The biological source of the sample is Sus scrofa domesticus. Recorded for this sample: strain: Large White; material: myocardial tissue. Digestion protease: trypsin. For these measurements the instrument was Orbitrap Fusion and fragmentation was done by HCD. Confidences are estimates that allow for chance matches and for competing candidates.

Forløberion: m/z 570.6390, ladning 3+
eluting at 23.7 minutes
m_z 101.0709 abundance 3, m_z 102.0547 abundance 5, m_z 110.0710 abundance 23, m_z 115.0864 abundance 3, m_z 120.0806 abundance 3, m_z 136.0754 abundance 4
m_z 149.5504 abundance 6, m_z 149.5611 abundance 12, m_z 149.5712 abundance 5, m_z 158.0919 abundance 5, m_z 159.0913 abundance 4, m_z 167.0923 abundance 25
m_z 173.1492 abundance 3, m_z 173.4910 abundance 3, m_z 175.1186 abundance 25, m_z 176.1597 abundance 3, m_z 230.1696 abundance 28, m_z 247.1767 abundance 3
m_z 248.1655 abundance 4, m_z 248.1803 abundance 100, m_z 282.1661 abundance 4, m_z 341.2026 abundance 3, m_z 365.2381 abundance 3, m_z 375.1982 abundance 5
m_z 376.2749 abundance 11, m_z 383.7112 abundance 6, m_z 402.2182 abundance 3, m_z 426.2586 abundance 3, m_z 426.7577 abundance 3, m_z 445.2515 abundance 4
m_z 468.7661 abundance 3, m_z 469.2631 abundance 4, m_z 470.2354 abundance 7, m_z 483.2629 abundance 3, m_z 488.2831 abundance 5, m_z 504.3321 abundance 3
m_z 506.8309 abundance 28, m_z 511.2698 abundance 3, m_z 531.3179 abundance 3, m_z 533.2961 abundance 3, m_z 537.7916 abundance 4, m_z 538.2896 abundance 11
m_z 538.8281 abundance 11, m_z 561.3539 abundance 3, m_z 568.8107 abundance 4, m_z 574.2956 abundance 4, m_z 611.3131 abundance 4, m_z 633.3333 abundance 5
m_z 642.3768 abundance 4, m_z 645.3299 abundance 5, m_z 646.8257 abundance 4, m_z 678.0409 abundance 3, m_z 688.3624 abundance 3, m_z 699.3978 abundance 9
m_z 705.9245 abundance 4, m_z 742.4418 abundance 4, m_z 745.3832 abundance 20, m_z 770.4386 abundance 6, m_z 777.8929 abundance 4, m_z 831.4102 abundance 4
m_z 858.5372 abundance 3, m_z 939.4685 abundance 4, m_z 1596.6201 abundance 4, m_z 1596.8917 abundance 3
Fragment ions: 101.0709 [immonium Q] | 102.0547 [immonium E] | 110.0710 [immonium H] | 158.0919 [y1-NH3] | 159.0913 [immonium W] | 175.1186 [y1] | 230.1696 [intact tag] | 282.1661 [b3-NH3++] | 375.1982 [b5-NH3++] | 383.7112 [b5++] | 445.2515 [y4] | 533.2961 [b7++] | 568.8107 [b8++] | 574.2956 [y5] | 633.3333 [b9++] | 645.3299 [y6] | 831.4102 [y7]
ID: [TMT6plex]-RGHEGLWAEAQAR
Probability: 99%
Mods: a TMT 6/10/11-plex tag on the N-terminus; Monoisotopic mass: 1708.8960 Da; Intensity explained: 27%; Backbone bonds with an ion: 6 of 12; Residues the ladder does not order: R1-G5, A10-A12